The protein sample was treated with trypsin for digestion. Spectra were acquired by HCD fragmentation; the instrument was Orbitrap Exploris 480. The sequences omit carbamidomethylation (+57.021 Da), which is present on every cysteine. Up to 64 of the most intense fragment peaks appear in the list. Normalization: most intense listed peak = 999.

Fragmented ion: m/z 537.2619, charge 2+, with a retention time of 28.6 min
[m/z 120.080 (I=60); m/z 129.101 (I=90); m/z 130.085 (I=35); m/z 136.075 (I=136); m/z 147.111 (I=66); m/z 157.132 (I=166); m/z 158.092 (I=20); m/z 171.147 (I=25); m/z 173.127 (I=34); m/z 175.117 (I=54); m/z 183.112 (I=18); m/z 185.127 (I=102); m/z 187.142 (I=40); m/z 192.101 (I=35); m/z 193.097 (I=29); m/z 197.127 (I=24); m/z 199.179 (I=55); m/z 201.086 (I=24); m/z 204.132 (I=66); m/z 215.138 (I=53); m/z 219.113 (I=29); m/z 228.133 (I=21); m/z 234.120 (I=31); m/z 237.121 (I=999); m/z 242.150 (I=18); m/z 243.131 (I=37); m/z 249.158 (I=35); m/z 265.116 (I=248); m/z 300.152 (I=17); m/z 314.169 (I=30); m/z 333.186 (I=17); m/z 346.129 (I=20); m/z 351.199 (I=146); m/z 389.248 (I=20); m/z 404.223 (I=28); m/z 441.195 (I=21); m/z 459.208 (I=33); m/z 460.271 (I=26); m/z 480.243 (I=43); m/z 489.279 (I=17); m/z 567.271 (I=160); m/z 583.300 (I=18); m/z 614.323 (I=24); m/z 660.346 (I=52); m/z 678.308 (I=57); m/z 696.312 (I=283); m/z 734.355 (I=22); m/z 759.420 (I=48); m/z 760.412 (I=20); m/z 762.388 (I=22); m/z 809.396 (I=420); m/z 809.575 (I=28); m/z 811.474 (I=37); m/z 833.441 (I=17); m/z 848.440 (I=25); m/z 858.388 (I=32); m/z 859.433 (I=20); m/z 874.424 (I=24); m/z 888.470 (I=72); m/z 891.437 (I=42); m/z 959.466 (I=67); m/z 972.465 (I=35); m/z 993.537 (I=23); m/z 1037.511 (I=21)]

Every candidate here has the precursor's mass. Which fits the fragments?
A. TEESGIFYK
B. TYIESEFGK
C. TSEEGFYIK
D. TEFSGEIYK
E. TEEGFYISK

Answer: B
Ion matches (b and y): 2 for A, 9 for B, 2 for C, 2 for D and 2 for E.

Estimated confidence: 99%
Labelled peaks:
imm F 120.080
y1-H2O 129.101
y1-NH3 130.085
imm Y 136.075
y1 147.111
y2 204.132
int(IE-CO) 215.138
a2 237.121
int(IE) 243.131
b2 265.116
y3 351.199
y4 480.243
y5 567.271
y6-H2O 678.308
y6 696.312
y7 809.396
y8 972.465